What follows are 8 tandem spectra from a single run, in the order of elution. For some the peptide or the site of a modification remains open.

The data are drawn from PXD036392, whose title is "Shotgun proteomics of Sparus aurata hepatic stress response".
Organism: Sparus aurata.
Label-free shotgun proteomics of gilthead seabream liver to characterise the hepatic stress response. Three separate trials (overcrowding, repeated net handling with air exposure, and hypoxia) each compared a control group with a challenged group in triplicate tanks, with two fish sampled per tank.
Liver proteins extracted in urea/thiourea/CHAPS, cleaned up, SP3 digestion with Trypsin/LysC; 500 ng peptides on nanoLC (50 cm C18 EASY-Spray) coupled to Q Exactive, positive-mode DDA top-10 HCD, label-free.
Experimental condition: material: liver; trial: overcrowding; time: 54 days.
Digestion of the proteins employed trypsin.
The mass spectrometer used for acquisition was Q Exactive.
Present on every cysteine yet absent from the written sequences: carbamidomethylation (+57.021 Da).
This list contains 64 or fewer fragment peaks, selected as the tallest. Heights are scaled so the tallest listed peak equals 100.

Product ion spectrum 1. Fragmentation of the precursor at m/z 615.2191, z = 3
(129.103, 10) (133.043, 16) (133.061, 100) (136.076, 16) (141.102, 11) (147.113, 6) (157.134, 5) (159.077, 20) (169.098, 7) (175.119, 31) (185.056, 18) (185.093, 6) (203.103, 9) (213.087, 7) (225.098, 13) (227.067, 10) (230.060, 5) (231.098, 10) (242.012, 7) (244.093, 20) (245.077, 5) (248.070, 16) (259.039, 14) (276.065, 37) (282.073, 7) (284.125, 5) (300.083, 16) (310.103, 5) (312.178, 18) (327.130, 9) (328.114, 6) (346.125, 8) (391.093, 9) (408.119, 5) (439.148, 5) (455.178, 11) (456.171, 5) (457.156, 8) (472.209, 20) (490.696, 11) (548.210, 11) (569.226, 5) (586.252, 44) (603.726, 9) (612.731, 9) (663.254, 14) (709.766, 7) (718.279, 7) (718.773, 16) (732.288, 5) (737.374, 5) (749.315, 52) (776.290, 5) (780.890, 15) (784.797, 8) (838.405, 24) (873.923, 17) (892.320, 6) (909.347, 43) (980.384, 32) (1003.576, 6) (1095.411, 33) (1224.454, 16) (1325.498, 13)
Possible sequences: unknown

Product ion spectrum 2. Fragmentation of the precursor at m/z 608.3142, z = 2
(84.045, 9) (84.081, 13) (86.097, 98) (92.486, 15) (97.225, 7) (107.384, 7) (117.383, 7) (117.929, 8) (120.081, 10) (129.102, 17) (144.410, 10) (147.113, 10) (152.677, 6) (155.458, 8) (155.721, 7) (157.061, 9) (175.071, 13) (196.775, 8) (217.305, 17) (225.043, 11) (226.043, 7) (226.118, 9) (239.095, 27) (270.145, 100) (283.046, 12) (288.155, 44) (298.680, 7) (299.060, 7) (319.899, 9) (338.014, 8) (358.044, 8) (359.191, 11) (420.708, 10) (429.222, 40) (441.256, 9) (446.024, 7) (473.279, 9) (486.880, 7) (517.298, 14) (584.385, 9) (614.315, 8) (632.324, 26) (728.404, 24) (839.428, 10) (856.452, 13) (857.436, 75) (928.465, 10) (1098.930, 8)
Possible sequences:
- SSLAPQN(+0.98)EQLK (near certain)
Modified residues: deamidation on N7
Bond coverage: 6 of 10
Assigned peaks:
270.145  b3-H2O
86.097  imm. L/I
857.436  y7
288.155  b3
429.222  y7++
632.324  y5
129.102  y1-H2O
517.298  y4
84.081  imm. K-NH3
175.071  b2
359.191  b4
420.708  y7-NH3++
839.428  y7-H2O
147.113  y1
928.465  y8
226.118  internal PQ
157.061  b2-H2O
84.045  imm. E-H2O
614.315  y5-H2O

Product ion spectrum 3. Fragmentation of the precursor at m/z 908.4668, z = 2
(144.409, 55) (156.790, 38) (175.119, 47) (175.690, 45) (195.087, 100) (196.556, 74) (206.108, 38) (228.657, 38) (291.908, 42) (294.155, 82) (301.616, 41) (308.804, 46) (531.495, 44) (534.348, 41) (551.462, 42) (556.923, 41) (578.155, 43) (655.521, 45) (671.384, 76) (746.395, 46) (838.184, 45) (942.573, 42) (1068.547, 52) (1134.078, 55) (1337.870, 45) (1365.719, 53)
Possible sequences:
- GHVVGPAQPAGGDPLTGGAR isolated at M+2 (likely)
Assigned peaks:
195.087  b2
294.155  b3
671.384  y7
1068.547  y12
175.119  y1
746.395  b8

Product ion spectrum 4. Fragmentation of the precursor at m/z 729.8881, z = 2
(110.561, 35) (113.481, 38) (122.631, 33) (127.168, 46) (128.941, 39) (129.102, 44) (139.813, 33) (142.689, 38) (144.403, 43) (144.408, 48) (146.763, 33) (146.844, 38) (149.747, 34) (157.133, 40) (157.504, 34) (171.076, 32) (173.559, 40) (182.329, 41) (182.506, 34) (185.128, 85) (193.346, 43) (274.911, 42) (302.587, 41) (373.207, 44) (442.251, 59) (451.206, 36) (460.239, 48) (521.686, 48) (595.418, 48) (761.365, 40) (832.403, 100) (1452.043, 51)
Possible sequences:
- LAETVLATEASPEK (very likely)
Modified residues: none
Bond coverage: 5 of 13
Source protein: 2',3'-cyclic-nucleotide 3'-phosphodiesterase (cnp, A0A671XM69)
Assigned peaks:
832.403  y8
185.128  b2
460.239  y4
129.102  y1-H2O
373.207  y3
761.365  y7
157.133  a2

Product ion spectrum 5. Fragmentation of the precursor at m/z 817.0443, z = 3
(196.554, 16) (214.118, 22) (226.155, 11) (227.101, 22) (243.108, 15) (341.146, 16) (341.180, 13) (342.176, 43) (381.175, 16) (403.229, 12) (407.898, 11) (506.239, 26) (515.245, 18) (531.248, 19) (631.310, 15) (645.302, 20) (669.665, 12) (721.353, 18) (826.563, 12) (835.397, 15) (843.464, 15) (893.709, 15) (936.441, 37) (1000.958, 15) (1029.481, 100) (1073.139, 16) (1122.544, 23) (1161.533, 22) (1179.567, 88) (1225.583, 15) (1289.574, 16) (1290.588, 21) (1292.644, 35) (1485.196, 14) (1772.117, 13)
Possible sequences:
- PKDPGPEPQDVEMPEEEAANAAK (very likely)
Modified residues: none
Bond coverage: 8 of 22
Source protein: 26S proteasome non-ATPase regulatory subunit 3 (PSMD3, A0A671WHM3)
Assigned peaks:
1029.481  y10
506.239  y10-H2O++
1290.588  y12 M+1
645.302  b12++
531.248  b10++
515.245  y10++
721.353  b7
381.175  internal PGPE
341.146  internal PQD
1289.574  y12
341.180  b3
403.229  y4
226.155  b2

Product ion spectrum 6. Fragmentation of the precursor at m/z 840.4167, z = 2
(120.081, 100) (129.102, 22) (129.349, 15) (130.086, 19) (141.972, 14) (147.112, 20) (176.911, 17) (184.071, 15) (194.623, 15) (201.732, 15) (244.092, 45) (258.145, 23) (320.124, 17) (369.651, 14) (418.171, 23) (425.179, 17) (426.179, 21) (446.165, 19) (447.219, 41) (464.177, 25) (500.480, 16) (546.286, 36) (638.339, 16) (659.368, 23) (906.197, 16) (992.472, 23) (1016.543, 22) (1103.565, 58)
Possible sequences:
- SGFGDISTNAAIVANDK (very likely)
Modified residues: none
Bond coverage: 7 of 16
Source protein: Ba1 globin, like (HBE1, A0A671UMI2)
Specificity: one end was not made by the enzyme
Assigned peaks:
120.081  imm. F
1103.565  y11
447.219  y4
546.286  y5
464.177  b5
659.368  y6
129.102  y1-H2O
1016.543  y10
147.112  y1
446.165  b5-H2O
130.086  y1-NH3
320.124  internal FGD

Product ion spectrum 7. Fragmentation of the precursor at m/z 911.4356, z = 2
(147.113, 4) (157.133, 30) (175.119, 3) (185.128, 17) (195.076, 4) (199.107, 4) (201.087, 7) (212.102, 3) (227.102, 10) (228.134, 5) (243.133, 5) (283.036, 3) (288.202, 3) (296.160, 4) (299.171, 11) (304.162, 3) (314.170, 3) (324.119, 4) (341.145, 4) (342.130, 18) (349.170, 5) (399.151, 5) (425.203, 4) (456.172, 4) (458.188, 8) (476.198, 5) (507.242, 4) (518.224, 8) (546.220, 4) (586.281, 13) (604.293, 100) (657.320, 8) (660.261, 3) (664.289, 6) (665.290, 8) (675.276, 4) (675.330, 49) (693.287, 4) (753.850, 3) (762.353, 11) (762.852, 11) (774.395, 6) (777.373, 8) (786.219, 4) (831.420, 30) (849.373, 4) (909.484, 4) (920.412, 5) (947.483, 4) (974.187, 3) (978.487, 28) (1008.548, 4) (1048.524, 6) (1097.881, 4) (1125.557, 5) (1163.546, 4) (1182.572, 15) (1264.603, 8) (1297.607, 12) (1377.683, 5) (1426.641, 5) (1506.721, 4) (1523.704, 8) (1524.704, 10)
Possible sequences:
- AINPEN(+0.98)GFFGVAPGTSDK (near certain)
Modified residues: deamidation on N6
Bond coverage: 14 of 17
Assigned peaks:
604.293  y6
675.330  y7
157.133  a2
831.420  y9
978.487  y10
342.130  internal PEN(+0.98)
185.128  b2
1182.572  y12
586.281  y6-H2O
1297.607  y13
762.852  y15++ M+1
299.171  b3
762.353  y15++
1524.704  y15 M+1
227.102  internal PE
1523.704  y15
458.188  internal PGTSD
657.320  y7-H2O
774.395  y8
1125.557  y11
349.170  y3
399.151  internal PEN(+0.98)G
1426.641  y14
228.134  internal IN
199.107  internal PE-CO
546.220  internal PEN(+0.98)GF
507.242  y5
693.287  internal PEN(+0.98)GFF
147.113  y1
456.172  internal NPEN(+0.98)
324.119  internal PEN(+0.98)-H2O
341.145  internal NPE
212.102  internal NP
304.162  internal FGV

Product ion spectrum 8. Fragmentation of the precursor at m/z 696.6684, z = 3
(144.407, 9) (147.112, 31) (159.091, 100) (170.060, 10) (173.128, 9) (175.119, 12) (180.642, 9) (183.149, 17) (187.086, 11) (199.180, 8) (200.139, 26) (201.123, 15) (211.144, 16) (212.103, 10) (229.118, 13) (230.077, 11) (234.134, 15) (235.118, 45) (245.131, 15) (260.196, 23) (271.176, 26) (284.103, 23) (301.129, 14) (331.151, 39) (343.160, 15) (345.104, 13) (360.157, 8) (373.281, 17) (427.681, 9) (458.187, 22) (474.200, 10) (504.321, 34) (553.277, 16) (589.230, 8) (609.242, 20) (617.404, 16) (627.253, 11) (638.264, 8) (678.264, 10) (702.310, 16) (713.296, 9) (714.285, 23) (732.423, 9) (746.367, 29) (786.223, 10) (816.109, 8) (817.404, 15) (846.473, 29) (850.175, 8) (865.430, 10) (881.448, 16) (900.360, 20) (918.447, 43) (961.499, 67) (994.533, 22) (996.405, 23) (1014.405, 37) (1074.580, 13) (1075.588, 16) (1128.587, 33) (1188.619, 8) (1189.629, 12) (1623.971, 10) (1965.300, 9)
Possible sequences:
- HPNYN(+0.98)SWNIDNDIMLIK (likely)
- HPN(+0.98)YNSWNIDNDIMLIK (long shot)
Same sequence; the site is what is uncertain.
Assigned peaks for the leading candidate:
159.091  imm. W
961.499  y8
235.118  b2
331.151  b3-H2O
1014.405  b8
504.321  y4
147.112  y1
846.473  y7
714.285  b6
260.196  y2
458.187  internal IDND
609.242  b5-H2O
900.360  b7
373.281  y3
1075.588  y9 M+1
617.404  y5
201.123  internal ID-CO
245.131  internal IM
343.160  internal NID
301.129  internal WN
345.104  internal DND
1074.580  y9
229.118  internal ID
1189.629  y10 M+1
230.077  internal DN
627.253  b5
212.103  internal PN
474.200  internal NDIM
732.423  y6
1188.619  y10
360.157  internal DIM